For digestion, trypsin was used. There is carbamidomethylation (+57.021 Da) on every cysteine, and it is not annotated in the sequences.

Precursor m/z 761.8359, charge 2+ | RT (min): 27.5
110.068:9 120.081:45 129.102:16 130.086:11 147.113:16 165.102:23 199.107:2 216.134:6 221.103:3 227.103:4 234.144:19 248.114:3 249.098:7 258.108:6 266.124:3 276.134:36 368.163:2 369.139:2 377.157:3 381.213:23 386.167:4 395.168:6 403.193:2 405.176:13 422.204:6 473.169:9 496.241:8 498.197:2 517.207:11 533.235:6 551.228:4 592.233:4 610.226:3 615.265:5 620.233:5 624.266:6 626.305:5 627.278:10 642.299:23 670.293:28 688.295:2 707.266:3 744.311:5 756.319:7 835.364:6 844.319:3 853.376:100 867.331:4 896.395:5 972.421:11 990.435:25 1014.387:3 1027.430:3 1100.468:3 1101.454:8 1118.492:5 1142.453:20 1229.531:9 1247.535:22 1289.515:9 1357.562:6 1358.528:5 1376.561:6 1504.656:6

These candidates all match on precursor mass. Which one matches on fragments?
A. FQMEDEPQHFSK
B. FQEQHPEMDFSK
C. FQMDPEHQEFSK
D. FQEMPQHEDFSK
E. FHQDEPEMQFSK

Answer: B
A count of matched b and y ions gives 10 for A, 21 for B, 10 for C, 14 for D and 8 for E.

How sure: 99%
Peak assignments:
147.113  y1
234.144  y2
381.213  y3
496.241  y4
627.278  y5
756.319  y6
853.376  y7
990.435  y8
1118.492  y9
1247.535  y10
624.266  y10^2
688.295  y11^2
276.134  b2
405.176  b3
533.235  b4
670.293  b5
896.395  b7
1027.430  b8
1142.453  b9
1289.515  b10
1376.561  b11
129.102  y1-H2O
130.086  y1-NH3
216.134  y2-H2O
835.364  y7-H2O
972.421  y8-H2O
1229.531  y10-H2O
615.265  y10-H2O^2
642.299  a5
199.107  int PE-CO
227.103  int PE
258.108  int QE
266.124  int QH
377.157  int EQH-H2O
386.167  int QEQ
395.168  int EQH
473.169  int PEMD
620.233  int PEMDF
707.266  int PEMDFS
120.081  Imm-F